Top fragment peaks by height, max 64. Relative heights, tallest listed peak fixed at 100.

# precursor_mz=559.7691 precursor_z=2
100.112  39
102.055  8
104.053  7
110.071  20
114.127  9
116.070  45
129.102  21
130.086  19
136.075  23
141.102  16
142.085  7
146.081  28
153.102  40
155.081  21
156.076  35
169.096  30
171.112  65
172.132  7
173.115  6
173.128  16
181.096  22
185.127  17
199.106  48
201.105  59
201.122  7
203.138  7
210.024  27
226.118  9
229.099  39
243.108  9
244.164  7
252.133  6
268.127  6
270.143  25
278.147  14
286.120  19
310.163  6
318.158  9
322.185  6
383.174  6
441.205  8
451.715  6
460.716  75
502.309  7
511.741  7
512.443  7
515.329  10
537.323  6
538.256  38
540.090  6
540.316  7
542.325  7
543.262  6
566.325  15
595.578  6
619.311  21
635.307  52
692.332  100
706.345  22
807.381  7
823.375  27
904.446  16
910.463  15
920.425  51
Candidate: PTPMGPPPTSH (confidence 0.99)
Molecular formula: C49H75N13O15S; Theoretical neutral mass: 1117.5226 Da; Error: +0.9 ppm
Annotated peaks: imm(M) (104.053) | imm(H) (110.071) | internal GP (155.081) | y1 (156.076) | a2 (171.112) | b2-H2O (181.096) | b2 (199.106) | internal PM-CO (201.105) | internal PM (229.099) | y2 (243.108) | internal GPP (252.133) | b3-H2O (278.147) | internal PMG (286.120) | y6^2+ (318.158) | internal PMGP (383.174) | y4 (441.205) | y9-H2O^2+ (451.715) | y9^2+ (460.716) | y5 (538.256) | y6 (635.307) | y7 (692.332) | y8 (823.375) | y9 (920.425)

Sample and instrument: Sampled organism(s): Homo sapiens. Sample conditions: material: cultured cells; method: SILAC triplex (light, medium, heavy), Q Exactive HCD DDA; mixed cell types: embryonic stem cells, embryonic stem cell-derived MSC, bone marrow-derived MSC; extract: chromatin-bound protein fraction; fraction: 10. Precursors were fragmented using HCD.